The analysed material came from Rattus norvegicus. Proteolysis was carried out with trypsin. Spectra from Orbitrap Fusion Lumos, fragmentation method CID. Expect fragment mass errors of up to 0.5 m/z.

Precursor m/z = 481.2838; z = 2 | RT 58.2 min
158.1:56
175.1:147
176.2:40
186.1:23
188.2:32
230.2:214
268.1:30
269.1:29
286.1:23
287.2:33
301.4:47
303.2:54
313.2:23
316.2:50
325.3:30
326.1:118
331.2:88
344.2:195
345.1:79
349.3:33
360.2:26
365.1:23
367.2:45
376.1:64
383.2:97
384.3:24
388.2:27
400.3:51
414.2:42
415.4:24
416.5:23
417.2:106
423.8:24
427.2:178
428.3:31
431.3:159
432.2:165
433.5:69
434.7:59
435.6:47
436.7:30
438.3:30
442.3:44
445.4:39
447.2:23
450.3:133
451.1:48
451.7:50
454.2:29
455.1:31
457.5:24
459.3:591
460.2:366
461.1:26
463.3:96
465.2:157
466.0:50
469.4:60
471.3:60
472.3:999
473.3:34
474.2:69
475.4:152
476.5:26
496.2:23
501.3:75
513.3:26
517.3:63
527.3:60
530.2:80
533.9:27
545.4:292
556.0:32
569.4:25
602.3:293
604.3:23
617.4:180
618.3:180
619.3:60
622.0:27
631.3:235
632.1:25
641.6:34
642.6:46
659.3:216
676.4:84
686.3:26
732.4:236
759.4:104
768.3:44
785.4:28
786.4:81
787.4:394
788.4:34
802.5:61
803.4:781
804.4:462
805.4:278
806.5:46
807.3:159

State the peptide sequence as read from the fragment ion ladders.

Since the precursor at m/z 481.2838 has charge 2+, its neutral mass is 960.553 Da.

Reading the y ions from the C-terminus, with water plus a proton (19.018) as the start:
y1 175.1: +156.1 = R
y3 360.2: +185.1 = a gap that could be A + N, or G + Q
y4 417.2: +57.0 = G
y5 530.2: +113.0 = L/I
y6 631.3: +101.1 = T
MH+ exceeds the last y ion by 330.3, corresponding to T with the terminal +229.16

b series, read from the N-terminus, starting from a proton (1.007):
b1 331.2: +330.2 = T with the terminal +229.16
b2 432.2: +101.0 = T
b3 545.4: +113.2 = L/I
b4 602.3: +56.9 = G
b5 659.3: +57.0 = G
b6 787.4: +128.1 = Q
Delta (MH+ - H2O - last b): 156.1 = R

Calculated mass 960.556 Da; matched peptide [TMT6plex]-TTIGGQR. The mass differences alone cannot distinguish L from I.

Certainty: confident
Peak identities:
158.1 → y1-NH3+
175.1 → y1+
286.1 → y2-NH3+
331.2 → b1+
360.2 → y3+
414.2 → b2-H2O+
417.2 → y4+
432.2 → b2+
472.3 → precursor-H2O++
513.3 → y5-NH3+
517.3 → a3+
527.3 → b3-H2O+
530.2 → y5+
545.4 → b3+
602.3 → b4+
631.3 → y6+
632.1 → y6+ isotope
659.3 → b5+
759.4 → a6+
787.4 → b6+
788.4 → b6+ isotope